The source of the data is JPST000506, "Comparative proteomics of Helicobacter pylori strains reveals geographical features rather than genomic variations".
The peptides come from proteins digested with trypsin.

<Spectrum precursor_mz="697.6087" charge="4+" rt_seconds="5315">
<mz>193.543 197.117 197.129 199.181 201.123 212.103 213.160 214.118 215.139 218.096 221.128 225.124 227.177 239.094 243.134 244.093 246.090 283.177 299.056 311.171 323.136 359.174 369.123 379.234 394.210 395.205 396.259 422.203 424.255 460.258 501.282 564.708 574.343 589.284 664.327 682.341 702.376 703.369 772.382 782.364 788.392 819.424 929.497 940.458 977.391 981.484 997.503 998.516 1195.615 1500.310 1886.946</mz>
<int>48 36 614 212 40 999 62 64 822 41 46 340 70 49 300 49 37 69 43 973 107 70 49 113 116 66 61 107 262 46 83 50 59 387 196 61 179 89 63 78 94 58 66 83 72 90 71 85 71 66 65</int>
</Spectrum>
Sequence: ELEPNVILGAN[+0.9840]GIDRHENIIGHGYR, 90%
Formula: C121H191N37O39 | Monoisotopic mass: 2786.4100 Da | Intensity explained: 47% | Cleavages seen: 7 of 24 | Protein: Malate:quinone oxidoreductase (mqo, O24913) | Protein positions: 135-159 | Neutral mass: 2786.406 Da | Order not fixed by the main ion series: E1-L2, E3-V6, G9-E17, N18-I19, G21-H22, G23-R25
Fragment ions: a2 (215.139), b2-H2O (225.124), b2 (243.134), int. GAN[+0.9840] (244.093), int. PNV (311.171), y3 (395.205), int. PNVI (424.255), y5 (589.284), b6-H2O (664.327), b6 (682.341), y6 (702.376), y8 (929.497), y17(2+) (940.458)